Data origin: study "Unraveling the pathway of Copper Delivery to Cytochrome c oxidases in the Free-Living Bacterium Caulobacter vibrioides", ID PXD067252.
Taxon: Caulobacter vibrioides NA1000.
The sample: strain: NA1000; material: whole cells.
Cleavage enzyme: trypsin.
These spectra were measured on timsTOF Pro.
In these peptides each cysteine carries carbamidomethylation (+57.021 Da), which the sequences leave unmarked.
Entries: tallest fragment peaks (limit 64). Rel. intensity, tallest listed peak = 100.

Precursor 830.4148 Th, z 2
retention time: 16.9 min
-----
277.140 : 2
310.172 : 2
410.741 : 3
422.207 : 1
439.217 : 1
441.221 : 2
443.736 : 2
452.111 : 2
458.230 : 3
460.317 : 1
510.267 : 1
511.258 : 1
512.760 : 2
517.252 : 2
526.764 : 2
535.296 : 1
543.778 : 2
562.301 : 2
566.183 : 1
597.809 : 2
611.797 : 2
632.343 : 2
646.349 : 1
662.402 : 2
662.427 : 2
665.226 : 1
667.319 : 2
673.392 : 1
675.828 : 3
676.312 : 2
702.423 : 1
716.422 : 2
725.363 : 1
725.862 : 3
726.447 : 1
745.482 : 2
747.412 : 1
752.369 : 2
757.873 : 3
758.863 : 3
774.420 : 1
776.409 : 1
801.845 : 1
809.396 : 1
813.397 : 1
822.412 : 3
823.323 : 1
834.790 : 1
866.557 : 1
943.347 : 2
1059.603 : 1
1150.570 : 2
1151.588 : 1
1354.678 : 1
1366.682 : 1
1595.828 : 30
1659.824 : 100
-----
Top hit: RHLTTHGM[+15.9949]TVAEYK, 90%
Mods: oxidation on M8; Calculated mass: 1658.8199 Da; Precursor mass error: -2.9 ppm; Matched intensity: 51%; Cleavages seen: 5 of 13; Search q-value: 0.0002; From protein: ROS/MUCR transcriptional regulator MucR1 (mucR1, A0A0H3C569); Protein positions: 85-98; Stretches of unproven order: L3-V10, Y13-K14
Peaks accounted for:
  310.172 y(2)
  439.217 y(3)
  1366.682 y(12)
  752.369 y(13)^2
  1150.570 b(10)
  675.828 b(12)^2
  277.140 b(2)-17
  517.252 b(9)-18^2
  667.319 b(12)-17^2
  1659.824 parent